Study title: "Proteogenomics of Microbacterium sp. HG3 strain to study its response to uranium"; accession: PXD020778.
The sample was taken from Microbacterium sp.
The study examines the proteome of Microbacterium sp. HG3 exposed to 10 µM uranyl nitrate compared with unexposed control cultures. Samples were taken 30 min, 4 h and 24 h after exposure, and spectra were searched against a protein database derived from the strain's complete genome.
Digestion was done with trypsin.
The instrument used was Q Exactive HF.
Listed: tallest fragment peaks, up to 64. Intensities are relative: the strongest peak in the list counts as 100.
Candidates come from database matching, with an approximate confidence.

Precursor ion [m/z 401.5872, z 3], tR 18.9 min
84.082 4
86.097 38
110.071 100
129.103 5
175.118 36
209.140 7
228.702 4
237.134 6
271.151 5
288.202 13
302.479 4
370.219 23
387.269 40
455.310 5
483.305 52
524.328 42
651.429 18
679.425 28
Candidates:
1. NRVIPVHVLR	strong, 90%
2. NRVLPVHVLR	very weak, 10%
The sequence fits with Ile and with Leu.
Formula: C54H95N19O12
Theoretical neutral mass: 1201.7408 Da
Precursor mass error: -0.8 ppm
Explained intensity: 96%
Bond coverage: 7 of 9
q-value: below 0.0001
Annotated peaks (best match):
  86.097 immonium L/I
  110.071 immonium H
  175.118 y1
  209.140 internal-VH-28
  237.134 internal-VH
  271.151 b2
  288.202 y2
  370.219 b3
  387.269 y3
  455.310 a4
  483.305 b4
  524.328 y4
  651.429 a6
  679.425 b6